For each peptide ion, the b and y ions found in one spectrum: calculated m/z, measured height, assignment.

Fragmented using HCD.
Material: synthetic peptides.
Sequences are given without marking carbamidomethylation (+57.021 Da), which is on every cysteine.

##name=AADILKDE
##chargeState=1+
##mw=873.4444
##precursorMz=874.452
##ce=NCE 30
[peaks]
(143.081 50) b2
(258.108 909) b3
(371.193 999) b4
(391.182 859) y3
(484.277 260) b5
(504.266 310) y4
(617.350 80) y5
(727.398 280) b7
(732.377 50) y6

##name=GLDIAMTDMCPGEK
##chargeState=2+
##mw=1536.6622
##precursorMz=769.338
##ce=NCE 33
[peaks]
(147.113 120) y1
(171.113 240) b2
(276.155 40) y2
(286.140 869) b3
(333.177 70) y3
(399.224 80) b4
(430.230 999) y4
(470.261 90) b5
(590.260 190) y5
(601.301 20) b6
(721.301 210) y6
(836.328 180) y7
(937.375 360) y8
(1068.416 390) y9
(1139.453 460) y10
(1252.537 40) y11
(1367.564 40) y12

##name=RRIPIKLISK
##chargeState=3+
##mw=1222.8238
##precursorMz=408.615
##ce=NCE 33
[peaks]
(147.113 430) y1
(157.108 70) b2++
(213.650 20) b3++
(234.145 340) y2
(313.210 60) b2
(318.719 50) b5++
(347.229 40) y3
(382.766 999) b6++
(426.294 70) b3
(439.308 649) b7++
(460.313 80) y4
(495.850 360) b8++
(539.366 270) b9++
(588.408 40) y5
(636.430 90) b5
(764.525 100) b6
(877.609 60) b7

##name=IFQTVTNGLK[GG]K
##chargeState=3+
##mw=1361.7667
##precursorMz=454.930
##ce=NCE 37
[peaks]
(147.113 340) y1
(251.671 50) y3++
(261.160 410) b2
(389.251 999) y2
(490.266 170) b4
(502.335 360) y3
(559.356 639) y4
(673.399 400) y5
(774.447 539) y6
(873.515 120) y7
(974.563 150) y8

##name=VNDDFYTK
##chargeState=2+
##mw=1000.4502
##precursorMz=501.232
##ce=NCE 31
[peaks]
(147.113 130) y1
(214.119 150) b2
(248.160 270) y2
(329.146 20) b3
(411.224 230) y3
(558.292 260) y4
(673.319 190) y5
(788.346 609) y6
(902.389 999) y7

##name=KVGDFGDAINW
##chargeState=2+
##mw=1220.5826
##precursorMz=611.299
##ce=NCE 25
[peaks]
(205.097 490) y1
(228.171 20) b2
(319.140 679) y2
(395.690 40) b8++
(400.219 60) b4
(432.224 30) y3
(452.232 30) b9++
(509.254 40) b10++
(547.287 40) b5
(604.309 20) b6
(719.336 100) b7
(790.373 430) b8
(822.378 10) y7
(903.457 999) b9
(1017.500 669) b10

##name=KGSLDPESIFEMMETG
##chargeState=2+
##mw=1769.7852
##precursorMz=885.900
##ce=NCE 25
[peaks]
(177.087 330) y2
(306.130 190) y3
(386.240 50) b4
(437.170 170) y4
(464.243 20) b9++
(501.267 360) b5
(537.777 160) b10++
(568.211 100) y5
(602.298 999) b11++
(667.818 909) b12++
(697.253 50) y6
(727.362 90) b7
(733.339 430) b13++
(797.860 609) b14++
(814.394 90) b8
(844.322 110) y7
(848.384 599) b15++
(927.478 509) b9
(1074.547 240) b10
(1203.589 579) b11
(1270.533 50) y11
(1334.630 440) b12
(1465.670 150) b13
(1594.713 30) b14